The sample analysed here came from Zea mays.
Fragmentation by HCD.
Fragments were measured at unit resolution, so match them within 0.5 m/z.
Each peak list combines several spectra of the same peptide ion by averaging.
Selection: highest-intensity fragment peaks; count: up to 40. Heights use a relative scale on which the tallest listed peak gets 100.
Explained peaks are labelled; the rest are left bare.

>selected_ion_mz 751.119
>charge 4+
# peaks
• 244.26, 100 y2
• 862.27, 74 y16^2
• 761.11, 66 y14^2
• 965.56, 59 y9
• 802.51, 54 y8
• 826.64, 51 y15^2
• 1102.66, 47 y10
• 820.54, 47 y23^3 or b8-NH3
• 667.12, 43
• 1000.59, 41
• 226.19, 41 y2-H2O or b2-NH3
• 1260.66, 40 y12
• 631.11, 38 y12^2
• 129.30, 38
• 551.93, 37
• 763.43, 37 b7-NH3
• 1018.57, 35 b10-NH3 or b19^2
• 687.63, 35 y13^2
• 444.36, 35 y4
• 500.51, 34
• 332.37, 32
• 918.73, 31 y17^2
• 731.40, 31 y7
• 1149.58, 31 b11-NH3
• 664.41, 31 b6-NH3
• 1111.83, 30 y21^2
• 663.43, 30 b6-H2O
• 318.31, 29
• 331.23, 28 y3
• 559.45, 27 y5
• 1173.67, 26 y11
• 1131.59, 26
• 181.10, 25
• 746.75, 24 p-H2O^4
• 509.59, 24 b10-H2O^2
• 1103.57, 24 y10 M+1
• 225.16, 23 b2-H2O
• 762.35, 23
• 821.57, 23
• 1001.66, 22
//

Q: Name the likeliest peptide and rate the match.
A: QNLTSHVGPTMLAMFLSAHYAGDDLSPK (very high, 99%)